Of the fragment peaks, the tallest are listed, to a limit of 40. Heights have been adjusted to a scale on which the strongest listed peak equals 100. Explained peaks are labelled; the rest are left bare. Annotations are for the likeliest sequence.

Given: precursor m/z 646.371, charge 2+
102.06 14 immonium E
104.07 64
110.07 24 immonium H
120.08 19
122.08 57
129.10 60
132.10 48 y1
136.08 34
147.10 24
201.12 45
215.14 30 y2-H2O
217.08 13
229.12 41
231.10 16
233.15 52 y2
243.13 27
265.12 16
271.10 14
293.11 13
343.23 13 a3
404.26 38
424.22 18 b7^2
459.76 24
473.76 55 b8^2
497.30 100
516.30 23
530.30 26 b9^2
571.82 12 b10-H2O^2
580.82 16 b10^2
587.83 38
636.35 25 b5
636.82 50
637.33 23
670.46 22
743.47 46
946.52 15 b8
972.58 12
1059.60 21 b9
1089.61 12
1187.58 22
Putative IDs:
* KEIQHPNVITL [almost certain, 99%]
Modifications: none
Calculated mass: 1290.7296 Da
Matched intensity: 30%
Order taken from the database: K1-H5, P6-N7

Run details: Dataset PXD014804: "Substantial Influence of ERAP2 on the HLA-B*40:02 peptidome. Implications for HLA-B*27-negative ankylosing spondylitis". Sample: Homo sapiens. Sample conditions: strain: HMy2.C1R transfected with HLA-B*40:02; material: B lymphoblastoid cells; extract: HLA class I-bound peptides (W6/32 immunoaffinity, acid elution). Undigested sample; no protease applied. The instrument was Q Exactive, and the fragmentation method was HCD.